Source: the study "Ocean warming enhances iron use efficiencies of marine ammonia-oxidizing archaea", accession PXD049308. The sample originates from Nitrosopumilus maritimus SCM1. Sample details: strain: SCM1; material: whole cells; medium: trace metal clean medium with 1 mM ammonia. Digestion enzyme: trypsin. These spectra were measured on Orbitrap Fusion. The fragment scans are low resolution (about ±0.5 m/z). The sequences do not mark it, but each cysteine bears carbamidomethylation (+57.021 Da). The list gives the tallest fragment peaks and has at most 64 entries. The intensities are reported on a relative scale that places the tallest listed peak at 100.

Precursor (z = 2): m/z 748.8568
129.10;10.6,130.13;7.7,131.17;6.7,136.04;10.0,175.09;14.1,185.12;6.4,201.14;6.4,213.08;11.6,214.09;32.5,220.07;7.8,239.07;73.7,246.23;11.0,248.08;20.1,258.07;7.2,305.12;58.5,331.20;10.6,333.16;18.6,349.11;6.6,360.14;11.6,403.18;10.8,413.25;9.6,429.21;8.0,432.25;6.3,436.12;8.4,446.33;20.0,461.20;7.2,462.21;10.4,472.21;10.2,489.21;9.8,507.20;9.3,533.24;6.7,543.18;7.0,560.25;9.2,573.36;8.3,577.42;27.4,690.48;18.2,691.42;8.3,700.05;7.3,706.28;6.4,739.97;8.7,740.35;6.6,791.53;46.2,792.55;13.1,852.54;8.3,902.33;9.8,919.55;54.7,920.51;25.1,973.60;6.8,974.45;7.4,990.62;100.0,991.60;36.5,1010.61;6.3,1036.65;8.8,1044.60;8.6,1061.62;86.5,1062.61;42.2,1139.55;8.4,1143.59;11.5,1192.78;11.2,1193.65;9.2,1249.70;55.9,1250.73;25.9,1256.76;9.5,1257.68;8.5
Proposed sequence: SCGMAAQTIMLSAR
Assignment confidence: near certain
PTMs: only the fixed ones; Formula: C59H105N19O20S3; Cleavages seen: 12 of 13; Source protein: Nitroreductase (Nmar_0360, A9A472); Organism: Nitrosopumilus maritimus
What each peak is: 175.09 (y1), 246.23 (y2), 333.16 (y3), 446.33 (y4), 577.42 (y5), 690.48 (y6), 791.53 (y7), 919.55 (y8), 990.62 (y9), 1061.62 (y10), 1192.78 (y11), 1249.70 (y12), 248.08 (b2), 305.12 (b3), 436.12 (b4), 507.20 (b5), 706.28 (b7), 429.21 (y4-NH3), 973.60 (y9-NH3), 1044.60 (y10-NH3), 489.21 (b5-H2O), 560.25 (b6-H2O), 220.07 (a2), 739.97 (prec-H2O^2), 691.42 (y6 M+1), 792.55 (y7 M+1), 991.60 (y9 M+1), 1062.61 (y10 M+1), 1193.65 (y11 M+1), 1250.73 (y12 M+1)